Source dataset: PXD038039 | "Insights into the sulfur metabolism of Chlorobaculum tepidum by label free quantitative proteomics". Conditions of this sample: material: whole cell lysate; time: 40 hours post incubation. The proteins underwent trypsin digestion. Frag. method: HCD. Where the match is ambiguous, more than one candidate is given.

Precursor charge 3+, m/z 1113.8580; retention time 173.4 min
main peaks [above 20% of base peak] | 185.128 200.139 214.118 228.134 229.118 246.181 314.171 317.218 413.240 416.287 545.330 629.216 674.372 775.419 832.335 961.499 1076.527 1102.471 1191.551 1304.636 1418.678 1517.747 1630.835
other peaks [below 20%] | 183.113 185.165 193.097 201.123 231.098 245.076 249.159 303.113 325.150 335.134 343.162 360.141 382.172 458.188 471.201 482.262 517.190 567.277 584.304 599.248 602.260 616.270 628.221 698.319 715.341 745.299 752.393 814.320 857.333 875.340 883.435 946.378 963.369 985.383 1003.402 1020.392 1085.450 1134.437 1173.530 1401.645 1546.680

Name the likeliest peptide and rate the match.
AIEVNGMSVETDENGYLVNLDDWTEEVAVK - confident, 99%

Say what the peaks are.
185.128,b2
200.139,int. NL-CO
201.123,int. EV-CO
214.118,int. VN
228.134,int. NL
229.118,int. EV
231.098,int. ET
245.076,int. DE
246.181,y2
303.113,int. NGM
314.171,b3
317.218,y3
325.150,int. EVN-H2O
335.134,int. NGY
343.162,int. EVN
360.141,int. TEE
413.240,b4
416.287,y4
458.188,int. NLDD
545.330,y5
567.277,b6-NH3
584.304,b6
674.372,y6
698.319,b7-NH3
715.341,b7
775.419,y7
883.435,b9-H2O
961.499,y8
1076.527,y9
1191.551,y10
1304.636,y11
1401.645,y12-NH3
1418.678,y12
1517.747,y13
1546.680,b15
1630.835,y14